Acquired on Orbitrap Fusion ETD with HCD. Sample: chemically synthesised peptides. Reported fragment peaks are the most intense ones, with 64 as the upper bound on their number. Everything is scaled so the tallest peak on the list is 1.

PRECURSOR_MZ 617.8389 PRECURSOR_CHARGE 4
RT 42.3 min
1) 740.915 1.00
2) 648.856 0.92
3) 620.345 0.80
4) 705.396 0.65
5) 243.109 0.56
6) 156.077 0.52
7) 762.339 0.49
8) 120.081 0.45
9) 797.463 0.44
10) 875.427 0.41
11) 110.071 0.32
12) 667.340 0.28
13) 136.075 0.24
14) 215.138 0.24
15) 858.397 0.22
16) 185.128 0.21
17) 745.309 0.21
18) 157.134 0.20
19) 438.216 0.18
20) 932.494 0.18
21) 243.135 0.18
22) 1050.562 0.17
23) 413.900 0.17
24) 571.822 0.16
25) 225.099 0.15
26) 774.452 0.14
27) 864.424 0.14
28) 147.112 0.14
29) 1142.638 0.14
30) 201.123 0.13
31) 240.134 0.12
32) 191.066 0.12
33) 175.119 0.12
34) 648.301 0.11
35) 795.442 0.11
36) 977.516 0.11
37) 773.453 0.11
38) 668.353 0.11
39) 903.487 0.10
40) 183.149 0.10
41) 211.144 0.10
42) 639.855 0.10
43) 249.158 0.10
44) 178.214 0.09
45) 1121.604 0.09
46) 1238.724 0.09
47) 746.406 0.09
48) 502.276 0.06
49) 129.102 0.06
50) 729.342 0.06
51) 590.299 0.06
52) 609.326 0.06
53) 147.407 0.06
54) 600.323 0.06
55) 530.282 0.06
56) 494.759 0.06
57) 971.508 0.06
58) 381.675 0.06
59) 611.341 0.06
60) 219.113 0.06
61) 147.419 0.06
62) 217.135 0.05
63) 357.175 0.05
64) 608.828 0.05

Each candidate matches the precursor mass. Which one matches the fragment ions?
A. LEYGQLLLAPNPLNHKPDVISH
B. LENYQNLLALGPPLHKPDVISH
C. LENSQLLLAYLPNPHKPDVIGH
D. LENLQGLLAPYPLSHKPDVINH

B: LENYQNLLALGPPLHKPDVISH. Totals of matched b and y ions: 6 for A, 18 for B, 4 for C and 3 for D.

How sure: very strong
Peaks accounted for: 156.077 is y1; 243.109 is y2; 667.340 is y6; 795.442 is y7; 932.494 is y8; 1142.638 is y10; 571.822 is y10²⁺; 620.345 is y11²⁺; 413.900 is y11³⁺; 648.856 is y12²⁺; 705.396 is y13²⁺; 740.915 is y14²⁺; 797.463 is y15²⁺; 243.135 is b2; 357.175 is b3; 648.301 is b5; 762.339 is b6; 875.427 is b7; 225.099 is y2-H2O; 611.341 is y11-H2O²⁺; 639.855 is y12-H2O²⁺; 745.309 is b6-NH3; 858.397 is b7-NH3; 215.138 is a2; 157.134 is int(LA-CO); 183.149 is int(PL-CO); 185.128 is int(LA); 201.123 is int(IS); 211.144 is int(PL); 110.071 is immonium H; 136.075 is immonium Y; 668.353 is y6 iso1